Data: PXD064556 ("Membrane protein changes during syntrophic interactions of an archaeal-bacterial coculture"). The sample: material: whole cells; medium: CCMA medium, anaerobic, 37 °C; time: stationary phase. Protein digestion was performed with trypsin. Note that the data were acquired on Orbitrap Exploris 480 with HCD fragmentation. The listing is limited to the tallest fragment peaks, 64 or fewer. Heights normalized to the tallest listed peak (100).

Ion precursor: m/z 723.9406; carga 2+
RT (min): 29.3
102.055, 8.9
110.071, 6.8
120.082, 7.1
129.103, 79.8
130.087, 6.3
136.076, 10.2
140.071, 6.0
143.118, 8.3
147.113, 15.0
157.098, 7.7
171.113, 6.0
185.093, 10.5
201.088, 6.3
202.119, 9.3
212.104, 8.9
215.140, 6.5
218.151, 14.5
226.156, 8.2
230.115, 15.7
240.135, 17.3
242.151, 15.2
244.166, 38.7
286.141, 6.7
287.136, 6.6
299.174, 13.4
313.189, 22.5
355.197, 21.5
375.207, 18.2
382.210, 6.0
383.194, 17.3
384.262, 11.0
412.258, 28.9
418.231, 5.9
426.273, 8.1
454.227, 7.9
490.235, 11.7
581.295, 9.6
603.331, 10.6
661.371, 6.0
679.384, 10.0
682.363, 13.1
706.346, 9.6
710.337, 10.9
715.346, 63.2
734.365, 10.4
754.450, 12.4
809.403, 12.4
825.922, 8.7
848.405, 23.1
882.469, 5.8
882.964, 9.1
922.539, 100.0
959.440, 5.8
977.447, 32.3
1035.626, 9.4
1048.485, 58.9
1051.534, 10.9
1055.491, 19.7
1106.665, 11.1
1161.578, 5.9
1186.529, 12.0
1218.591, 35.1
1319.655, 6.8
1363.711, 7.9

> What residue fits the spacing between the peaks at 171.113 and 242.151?
For a gap of 71.038, the match is alanine (A), with residue mass 71.037.

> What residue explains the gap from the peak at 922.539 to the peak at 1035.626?
The step is 113.087; leucine or isoleucine (L/I) has residue mass 113.084 and matches it.

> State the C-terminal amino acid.
Lysine, symbol K.

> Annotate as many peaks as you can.
| m/z | ion |
|---|---|
| 922.539 | y9+ |
| 129.103 | y1-H2O+ |
| 244.166 | y2+ |
| 412.258 | b5+ |
| 313.189 | internal AQL |
| 240.135 | internal APA |
| 242.151 | b3+ |
| 147.113 | y1+ |
| 299.174 | internal GAVA |
| 754.450 | y7+ |
| 1106.665 | y11+ |
| 384.262 | a5+ |
| 1035.626 | y10+ |
| 143.118 | a2+ |
| 226.156 | y2-H2O+ |
| 130.087 | y1-NH3+ |
| 171.113 | b2+ |

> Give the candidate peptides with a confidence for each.
LGAVAIPAPAQLTPK (near certain, 99%)
Likely co-fragmented peptide: QTGLAENMLDMPK, charge 2, m/z 724.35; its peaks: b2+ 230.115, b3+ 287.136, y3+ 375.207, y4+ 490.235, y6+ 734.365, y7+ 848.405, y8+ 977.447, y9+ 1048.485, y11+ 1218.591